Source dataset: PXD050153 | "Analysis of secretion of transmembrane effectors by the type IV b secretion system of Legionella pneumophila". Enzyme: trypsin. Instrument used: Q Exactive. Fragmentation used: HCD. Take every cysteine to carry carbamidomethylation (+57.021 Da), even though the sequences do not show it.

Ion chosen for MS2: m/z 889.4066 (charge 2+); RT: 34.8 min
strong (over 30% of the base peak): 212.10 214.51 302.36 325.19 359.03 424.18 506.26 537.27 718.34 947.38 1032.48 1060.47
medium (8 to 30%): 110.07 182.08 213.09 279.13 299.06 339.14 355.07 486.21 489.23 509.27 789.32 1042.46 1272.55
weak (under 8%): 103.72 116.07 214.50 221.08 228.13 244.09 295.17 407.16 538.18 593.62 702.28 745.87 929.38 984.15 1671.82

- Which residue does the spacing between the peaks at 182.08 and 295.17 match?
  The residue mass of leucine or isoleucine (L/I) is 113.08, which matches the gap of 113.09.

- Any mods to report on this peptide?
  No, none.

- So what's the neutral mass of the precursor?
  1776.799 Da, which is the difference m/z − 1.00728 multiplied by 2.

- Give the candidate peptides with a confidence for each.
  NSHFTDSTGLPDPNLY 0.99

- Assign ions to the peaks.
  - immonium H, 110.07
- y1, 182.08
- y2, 295.17
- int. PNL, 325.19
- b3, 339.14
- int. PDPN, 424.18
- b4, 486.21
- y4-NH3, 489.23
- y4, 506.26
- int. PDPNL, 537.27
- b6, 702.28
- y6, 718.34
- b7, 789.32
- b9-H2O, 929.38
- b9, 947.38
- a10, 1032.48
- b10-H2O, 1042.46
- b10, 1060.47
- b12, 1272.55

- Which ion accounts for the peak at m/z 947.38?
  That's b9 at m/z 947.38, in other words the first 9 residues (NSHFTDSTG), charge 1+.

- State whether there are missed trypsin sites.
  No missed sites.

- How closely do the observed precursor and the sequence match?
  Calculated m/z: 889.4050; error: +1.8 ppm.